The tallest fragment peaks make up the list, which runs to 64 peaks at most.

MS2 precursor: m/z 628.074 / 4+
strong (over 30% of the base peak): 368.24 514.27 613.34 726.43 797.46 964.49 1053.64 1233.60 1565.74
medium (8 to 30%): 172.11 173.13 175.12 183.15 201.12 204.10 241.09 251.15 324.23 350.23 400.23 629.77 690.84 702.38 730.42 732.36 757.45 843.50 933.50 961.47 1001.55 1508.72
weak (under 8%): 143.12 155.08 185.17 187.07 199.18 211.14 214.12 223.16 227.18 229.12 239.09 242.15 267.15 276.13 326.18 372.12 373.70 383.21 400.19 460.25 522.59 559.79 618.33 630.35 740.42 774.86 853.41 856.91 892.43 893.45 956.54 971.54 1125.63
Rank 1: HLISTH(+57.02)FAPGDFQGFALVNPQR
ID confidence: favoured
Precursor neutral mass: 2508.267 Da
Matched peaks: b11 (1233.60), b14 (1565.74), b8 (964.49), y5 (613.34), y7 (797.46), y6 (726.43), y4 (514.27), int. IS (201.12), y9 (1001.55), y1 (175.12), b2 (251.15), int. IS-CO (173.13), b12²⁺ (690.84), b13 (1508.72), y3 (400.23), int. LI-CO (199.18), y3-NH3 (383.21), a2 (223.16), int. VN (214.12), b15²⁺ (856.91), int. FQ (276.13), int. PG (155.08), b14³⁺ (522.59), b14-NH3²⁺ (774.86), b6²⁺ (373.70), b16²⁺ (892.43), b10²⁺ (559.79), int. LI (227.18)

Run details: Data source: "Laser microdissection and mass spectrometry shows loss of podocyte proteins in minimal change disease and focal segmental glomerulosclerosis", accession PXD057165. Sampled organism(s): Homo sapiens. Experimental condition: material: kidney glomeruli (laser-microdissected, FFPE biopsy); clinical group: control (time zero kidney transplant). Proteolysis was carried out with trypsin. What were the spectra measured on? Q Exactive.